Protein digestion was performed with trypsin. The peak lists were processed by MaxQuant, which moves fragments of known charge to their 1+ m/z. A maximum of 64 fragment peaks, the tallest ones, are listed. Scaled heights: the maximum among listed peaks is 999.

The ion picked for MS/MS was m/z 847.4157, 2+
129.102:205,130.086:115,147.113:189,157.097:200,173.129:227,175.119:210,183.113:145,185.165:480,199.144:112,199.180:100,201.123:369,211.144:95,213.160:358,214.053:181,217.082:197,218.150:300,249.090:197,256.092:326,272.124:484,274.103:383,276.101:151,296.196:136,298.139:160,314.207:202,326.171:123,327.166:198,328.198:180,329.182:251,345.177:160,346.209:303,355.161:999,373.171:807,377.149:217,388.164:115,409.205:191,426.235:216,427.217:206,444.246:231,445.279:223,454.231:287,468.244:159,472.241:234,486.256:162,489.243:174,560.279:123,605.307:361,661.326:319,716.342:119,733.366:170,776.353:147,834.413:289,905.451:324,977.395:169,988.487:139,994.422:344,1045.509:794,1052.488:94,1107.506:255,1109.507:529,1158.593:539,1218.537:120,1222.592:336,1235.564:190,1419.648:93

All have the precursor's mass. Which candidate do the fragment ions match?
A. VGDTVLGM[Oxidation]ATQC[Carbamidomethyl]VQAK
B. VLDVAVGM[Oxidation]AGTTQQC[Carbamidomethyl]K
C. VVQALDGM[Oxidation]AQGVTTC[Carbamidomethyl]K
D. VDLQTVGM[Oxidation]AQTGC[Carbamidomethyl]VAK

Result: A, VGDTVLGM[Oxidation]ATQC[Carbamidomethyl]VQAK.

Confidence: 0.99
Assigned peaks: 129.102 = a2 | 130.086 = y1-NH3 | 147.113 = y1 | 157.097 = b2 | 185.165 = internal VL-CO | 201.123 = y2-NH3 | 213.160 = internal VL | 217.082 = internal DT | 218.150 = y2 | 256.092 = internal GDT-H2O | 272.124 = b3 | 274.103 = internal GDT | 276.101 = internal GM[Oxidation]A | 296.196 = internal TVL-H2O | 314.207 = internal TVL | 328.198 = y3-H2O | 329.182 = y3-NH3 | 345.177 = a4 | 346.209 = y3 | 355.161 = b4-H2O | 373.171 = b4 | 377.149 = internal GM[Oxidation]AT | 388.164 = internal QC[Carbamidomethyl]V | 444.246 = a5 | 445.279 = y4 | 454.231 = b5-H2O | 472.241 = b5 | 605.307 = y5 | 716.342 = y6-NH3 | 733.366 = y6 | 834.413 = y7 | 905.451 = y8 | 988.487 = y9-CH4SO | 1045.509 = y10-CH4SO | 1052.488 = y9 | 1109.507 = y10 | 1158.593 = y11-CH4SO | 1222.592 = y11